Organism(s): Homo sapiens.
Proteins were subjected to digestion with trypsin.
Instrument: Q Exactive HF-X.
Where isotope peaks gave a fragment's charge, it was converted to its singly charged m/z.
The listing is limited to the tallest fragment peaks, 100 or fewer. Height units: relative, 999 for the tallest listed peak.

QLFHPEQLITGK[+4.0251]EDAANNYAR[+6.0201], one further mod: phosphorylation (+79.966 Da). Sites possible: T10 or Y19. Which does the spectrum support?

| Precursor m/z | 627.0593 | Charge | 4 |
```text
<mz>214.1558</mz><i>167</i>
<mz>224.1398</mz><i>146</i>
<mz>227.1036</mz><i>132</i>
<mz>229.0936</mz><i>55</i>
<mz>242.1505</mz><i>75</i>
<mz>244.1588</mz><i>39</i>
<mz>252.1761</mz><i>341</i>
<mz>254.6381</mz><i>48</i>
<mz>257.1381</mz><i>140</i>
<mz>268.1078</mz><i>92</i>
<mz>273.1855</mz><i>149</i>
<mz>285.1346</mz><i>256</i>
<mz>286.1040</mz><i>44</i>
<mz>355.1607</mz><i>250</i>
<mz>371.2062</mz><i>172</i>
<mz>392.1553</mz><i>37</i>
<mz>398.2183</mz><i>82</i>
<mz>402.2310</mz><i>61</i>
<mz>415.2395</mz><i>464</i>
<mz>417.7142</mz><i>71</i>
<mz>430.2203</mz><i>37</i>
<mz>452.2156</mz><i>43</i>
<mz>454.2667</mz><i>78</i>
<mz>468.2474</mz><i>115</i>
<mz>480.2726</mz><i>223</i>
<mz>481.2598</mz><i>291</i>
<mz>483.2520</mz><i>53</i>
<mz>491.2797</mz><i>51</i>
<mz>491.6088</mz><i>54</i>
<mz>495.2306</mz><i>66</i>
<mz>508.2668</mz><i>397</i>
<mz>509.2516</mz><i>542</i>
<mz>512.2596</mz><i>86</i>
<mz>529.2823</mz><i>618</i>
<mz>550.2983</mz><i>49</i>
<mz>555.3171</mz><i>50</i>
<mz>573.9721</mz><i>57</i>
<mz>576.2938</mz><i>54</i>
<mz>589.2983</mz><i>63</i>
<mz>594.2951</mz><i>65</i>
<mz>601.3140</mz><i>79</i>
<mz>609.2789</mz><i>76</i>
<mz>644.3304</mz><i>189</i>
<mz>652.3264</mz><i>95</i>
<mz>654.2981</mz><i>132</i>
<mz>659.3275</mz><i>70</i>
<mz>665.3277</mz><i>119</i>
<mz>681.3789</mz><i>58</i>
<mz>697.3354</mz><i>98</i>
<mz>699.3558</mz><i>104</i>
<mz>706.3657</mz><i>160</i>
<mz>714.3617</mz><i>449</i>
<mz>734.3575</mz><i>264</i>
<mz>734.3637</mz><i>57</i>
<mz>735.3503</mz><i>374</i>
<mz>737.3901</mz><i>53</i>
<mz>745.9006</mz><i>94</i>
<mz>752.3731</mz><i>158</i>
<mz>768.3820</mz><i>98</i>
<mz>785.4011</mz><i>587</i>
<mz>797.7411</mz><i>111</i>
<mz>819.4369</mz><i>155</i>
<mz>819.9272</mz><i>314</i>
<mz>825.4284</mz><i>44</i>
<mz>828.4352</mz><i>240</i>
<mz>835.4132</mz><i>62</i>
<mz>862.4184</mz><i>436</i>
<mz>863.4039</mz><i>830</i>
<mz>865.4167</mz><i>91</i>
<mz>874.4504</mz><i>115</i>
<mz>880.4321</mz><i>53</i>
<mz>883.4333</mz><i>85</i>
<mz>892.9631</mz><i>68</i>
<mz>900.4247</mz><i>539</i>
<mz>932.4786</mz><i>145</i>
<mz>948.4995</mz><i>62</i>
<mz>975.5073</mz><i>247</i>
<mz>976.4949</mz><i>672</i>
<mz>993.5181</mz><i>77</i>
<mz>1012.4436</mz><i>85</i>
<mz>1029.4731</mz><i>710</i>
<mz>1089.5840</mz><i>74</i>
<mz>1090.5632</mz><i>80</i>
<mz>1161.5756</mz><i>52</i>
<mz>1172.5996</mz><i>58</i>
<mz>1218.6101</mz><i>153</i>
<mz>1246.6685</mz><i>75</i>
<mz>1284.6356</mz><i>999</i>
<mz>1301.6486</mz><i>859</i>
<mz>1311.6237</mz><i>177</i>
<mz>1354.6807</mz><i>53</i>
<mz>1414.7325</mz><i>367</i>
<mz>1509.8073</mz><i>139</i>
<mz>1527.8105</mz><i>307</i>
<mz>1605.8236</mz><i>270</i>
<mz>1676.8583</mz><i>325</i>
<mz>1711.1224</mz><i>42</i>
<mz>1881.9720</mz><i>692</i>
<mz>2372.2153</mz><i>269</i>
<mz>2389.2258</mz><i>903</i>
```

Looking at y4 at 529.2823, y7 at 785.4011 and y9 at 1029.4731, the match is with T10, not with Y19. The modification is placed on T10, which gives QLFHPEQLIT[+79.9663]GK[+4.0251]EDAANNYAR[+6.0201].

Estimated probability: 0.99
Matched peaks:
214.1558: a2
224.1398: b2-H2O
227.1036: internal PE
229.0936: internal NN
242.1505: b2
252.1761: y2
254.6381: b4-H2O++
257.1381: internal FH-CO
285.1346: internal FH
355.1607: internal PEQ
371.2062: b3-H2O
392.1553: internal NNY
398.2183: internal LFH
415.2395: y3
468.2474: internal PEQL
508.2668: b4-H2O
509.2516: b4-NH3
512.2596: y4-NH3
529.2823: y4
697.3354: y6-NH3
714.3617: y6
734.3637: b6-H2O
735.3503: b6-NH3
752.3731: b6
785.4011: y7
828.4352: y15-H3PO4++
862.4184: b7-H2O
863.4039: b7-NH3
880.4321: b7
892.9631: y16-H3PO4++
900.4247: y8
975.5073: b8-H2O
976.4949: b8-NH3
993.5181: b8
1012.4436: y9-NH3
1029.4731: y9
1089.5840: b9-NH3
1218.6101: y11
1246.6685: b11-H3PO4
1301.6486: y12-H3PO4
1414.7325: y13-H3PO4
1527.8105: y14-H3PO4
1881.9720: y17-H3PO4